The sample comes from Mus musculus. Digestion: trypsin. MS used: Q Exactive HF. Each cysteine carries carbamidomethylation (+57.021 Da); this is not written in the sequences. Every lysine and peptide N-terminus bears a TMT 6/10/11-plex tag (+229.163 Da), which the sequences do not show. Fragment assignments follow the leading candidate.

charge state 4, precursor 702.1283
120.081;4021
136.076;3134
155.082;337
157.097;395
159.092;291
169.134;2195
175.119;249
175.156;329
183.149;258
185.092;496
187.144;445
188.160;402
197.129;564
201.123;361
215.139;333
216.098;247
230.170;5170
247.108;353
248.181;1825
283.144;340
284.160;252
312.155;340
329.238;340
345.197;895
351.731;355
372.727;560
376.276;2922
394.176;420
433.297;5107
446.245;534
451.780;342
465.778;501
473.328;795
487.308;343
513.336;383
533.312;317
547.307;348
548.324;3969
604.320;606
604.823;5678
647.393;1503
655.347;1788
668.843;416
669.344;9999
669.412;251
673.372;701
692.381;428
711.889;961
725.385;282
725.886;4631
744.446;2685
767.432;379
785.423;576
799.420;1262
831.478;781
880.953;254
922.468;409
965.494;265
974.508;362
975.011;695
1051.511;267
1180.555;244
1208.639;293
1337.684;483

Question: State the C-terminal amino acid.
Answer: The residue is lysine (K).

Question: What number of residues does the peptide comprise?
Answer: Peptide length = 18 residues.

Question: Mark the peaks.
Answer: 376.276 [y1 +K] | 433.297 [y2 +G] | 548.324 [y3 +D] | 647.393 [y4 +V] | 744.446 [y5 +P] | 372.727 [y5++] | 831.478 [y6 +S] | 345.197 [b1 +D] | 351.731 [b2++ +K] | 465.778 [b4++ +PM] | 547.307 [b5++ +Y] | 1208.639 [b6 +D] | 604.823 [b6++] | 1337.684 [b7 +E] | 669.344 [b7++] | 725.886 [b8++ +I] | 799.420 [b9++ +F] | 880.953 [b10++ +Y] | 922.468 [b11-H2O++] | 157.097 [int SP-CO] | 169.134 [int PV-CO] | 185.092 [int SP] | 187.144 [int TL-CO] | 197.129 [int PV] | 201.123 [int LS] | 215.139 [int TL] | 284.160 [int SPV] | 312.155 [int PVD] | 120.081 [imm F] | 136.076 [imm Y] | 230.170 [cleaved tag]

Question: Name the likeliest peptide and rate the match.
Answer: DKPMYDEIFYTLSPVDGK, 99%

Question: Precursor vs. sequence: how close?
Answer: Since the calculated m/z is 702.1302, the error works out to -2.6 ppm.